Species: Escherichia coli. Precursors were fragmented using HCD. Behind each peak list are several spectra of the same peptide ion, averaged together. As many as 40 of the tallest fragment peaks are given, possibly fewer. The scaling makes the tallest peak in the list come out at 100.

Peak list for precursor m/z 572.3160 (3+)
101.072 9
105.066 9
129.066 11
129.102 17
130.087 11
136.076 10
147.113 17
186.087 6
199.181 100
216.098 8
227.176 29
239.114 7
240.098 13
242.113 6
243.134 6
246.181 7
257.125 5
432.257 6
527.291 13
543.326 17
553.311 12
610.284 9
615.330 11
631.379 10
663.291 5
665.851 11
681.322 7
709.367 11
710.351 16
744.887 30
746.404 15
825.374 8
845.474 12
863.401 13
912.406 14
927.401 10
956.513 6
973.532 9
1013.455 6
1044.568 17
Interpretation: LIASTGQAQVDKEQVK
Conf.: secure, 99%
Competing matches: n/a
PTMs: none
Molecular formula: C73H127N21O26
Calculated monoisotopic mass: 1713.9261 Da
Bond coverage: 11 of 15
From protein: PTS system trehalose-specific EIIBC component (treB, P36672)
Protein's organism: Escherichia coli
What each peak is: {"101.072": "Q immonium", "129.102": "y(1)-H2O", "130.087": "y(1)-NH3", "147.113": "y(1)", "186.087": "int. GQ", "199.181": "a(2)", "227.176": "b(2)", "246.181": "y(2)", "257.125": "int. GQA", "615.330": "y(11)^2", "631.379": "y(5)", "665.851": "y(12)^2", "709.367": "y(13)^2", "744.887": "y(14)^2", "746.404": "y(6)", "845.474": "y(7)", "956.513": "y(8)-NH3", "973.532": "y(8)", "1044.568": "y(9)"}